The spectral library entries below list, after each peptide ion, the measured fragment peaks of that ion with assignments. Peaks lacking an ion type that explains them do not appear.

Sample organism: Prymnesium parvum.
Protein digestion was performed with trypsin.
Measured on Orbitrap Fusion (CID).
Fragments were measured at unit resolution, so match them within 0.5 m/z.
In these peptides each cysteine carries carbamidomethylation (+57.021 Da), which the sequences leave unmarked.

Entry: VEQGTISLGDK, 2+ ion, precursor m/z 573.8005
201.07 26 a2
229.14 51 b2
262.13 5 y2
319.18 15 y3
357.20 34 b3
414.16 11 b4
432.18 11 y4
450.73 12 y9-H2O++
459.76 53 y9++
497.25 6 b5-H2O
515.24 10 b5
516.28 4 b5 13C
519.27 47 y5
520.27 10 y5 13C
524.28 11 y10++
564.72 52 parent-H2O++
610.38 11 b6-H2O
628.37 10 b6
629.41 3 b6 13C
632.43 18 y6
733.37 15 y7
734.42 5 y7 13C
772.40 6 y8-H2O
790.44 69 y8
791.48 33 y8 13C
810.47 3 b8-H2O
828.46 5 b8
900.40 4 y9-H2O
901.49 14 y9-NH3
918.47 100 y9
919.44 52 y9 13C
1000.47 3 b10
1047.52 3 y10
Posterior probability: 99%

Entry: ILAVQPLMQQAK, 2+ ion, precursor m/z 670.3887
199.19 5 a2
227.22 13 b2
298.20 18 b3
369.33 13 a4
397.25 21 b4
398.23 3 b4 13C
456.29 2 y4-H2O
472.25 3 y8++
474.25 7 y4
497.31 8 a5
525.35 40 b5
526.33 8 b5 13C
557.36 11 y10++
613.91 2 y11++
622.34 2 b6
735.44 4 b7
815.49 100 y7
816.53 34 y7 13C
866.57 5 b8
926.53 9 y8-NH3
943.53 38 y8
944.50 19 y8 13C
994.51 2 b9
995.71 2 b9 13C
1113.69 10 y10
1114.67 6 y10 13C
1193.69 2 b11
Posterior probability: 99%

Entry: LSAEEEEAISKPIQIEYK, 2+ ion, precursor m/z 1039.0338
310.17 17 y2
841.32 38 b8-H2O
859.51 14 b8
890.58 73 y7
972.58 23 b9
1018.54 36 y8
1105.65 100 y9
1218.74 51 y10
1289.78 33 y11
1418.79 31 y12
1638.82 19 b15
1676.84 15 y14
1767.86 22 b16
1930.96 19 b17
Posterior probability: 99%

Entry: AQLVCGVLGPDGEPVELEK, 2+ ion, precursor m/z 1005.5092
710.41 8 b7-H2O
714.39 26 y6
728.39 13 b7
824.54 10 b8-NH3
841.50 37 b8
898.36 16 b9
900.47 11 y8
996.46 21 parent-H2O++
1112.73 43 y10
1169.54 100 y11
1282.50 21 y12
1296.69 18 b13
1375.67 8 b14-H2O
1376.68 17 b14-NH3
1438.80 13 y14
1598.75 31 y15
1621.57 8 b16
1863.74 9 b18
Posterior probability: 99%

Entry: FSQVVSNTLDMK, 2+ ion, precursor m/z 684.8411
278.23 27 y2
345.26 10 b3-H2O
363.19 36 b3
364.21 12 b3 13C
393.16 33 y3
434.20 25 a4
462.24 74 b4
506.22 11 y4
533.29 14 a5
543.27 13 b5-H2O
544.23 16 b5-NH3
545.25 6 b5-NH3 13C
561.37 68 b5
568.28 29 y10++
607.47 12 y5
630.30 7 b6-H2O
648.34 13 b6
721.27 11 y6
791.41 7 y7-NH3
808.41 100 y7
863.41 6 b8
907.53 83 y8
959.63 9 b9-NH3
976.43 7 b9
1006.45 13 y9
Posterior probability: 99%